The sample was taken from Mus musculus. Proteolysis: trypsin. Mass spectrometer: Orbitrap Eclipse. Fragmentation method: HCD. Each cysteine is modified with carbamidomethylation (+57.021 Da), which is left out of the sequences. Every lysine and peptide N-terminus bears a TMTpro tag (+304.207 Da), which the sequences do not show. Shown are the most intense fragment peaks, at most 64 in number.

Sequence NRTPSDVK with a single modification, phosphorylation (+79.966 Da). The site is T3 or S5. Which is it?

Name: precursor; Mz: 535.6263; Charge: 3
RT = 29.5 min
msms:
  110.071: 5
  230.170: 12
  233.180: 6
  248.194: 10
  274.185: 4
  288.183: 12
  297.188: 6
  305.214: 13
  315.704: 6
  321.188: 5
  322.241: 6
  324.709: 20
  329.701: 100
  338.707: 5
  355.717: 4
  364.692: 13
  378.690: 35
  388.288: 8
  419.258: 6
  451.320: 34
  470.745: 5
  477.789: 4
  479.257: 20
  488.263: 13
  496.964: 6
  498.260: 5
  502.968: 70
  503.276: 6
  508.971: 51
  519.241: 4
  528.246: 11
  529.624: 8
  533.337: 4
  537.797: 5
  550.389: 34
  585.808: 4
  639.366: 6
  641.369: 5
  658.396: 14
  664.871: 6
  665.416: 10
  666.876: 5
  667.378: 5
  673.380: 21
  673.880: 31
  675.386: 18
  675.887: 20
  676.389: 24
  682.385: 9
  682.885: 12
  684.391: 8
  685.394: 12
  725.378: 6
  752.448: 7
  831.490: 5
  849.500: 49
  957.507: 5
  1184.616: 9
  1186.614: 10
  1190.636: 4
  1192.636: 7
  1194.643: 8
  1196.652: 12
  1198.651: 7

The location is T3: NRT(ph)PSDVK. Checked against b3^2+ at 378.690, y4 at 752.448 and y5 at 849.500: T3 fits, no fit for S5.

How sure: confident, 99%
Labelled peaks: 329.70 [b3-H3PO4^2+], 502.97 [p-H3PO4^3+], 849.50 [y5], 378.69 [b3^2+], 451.32 [y1], 550.39 [y2], 479.26 [b6-H3PO4^2+], 658.40 [b3-H3PO4], 305.21 [intact tag], 288.18 [b2^2+], 528.25 [b6^2+], 665.42 [y3], 1186.61 [y7], 529.62 [p-H2O^3+], 752.45 [y4], 419.26 [b1], 957.51 [b6-H3PO4], 831.49 [y5-H2O], 519.24 [b6-H2O^2+]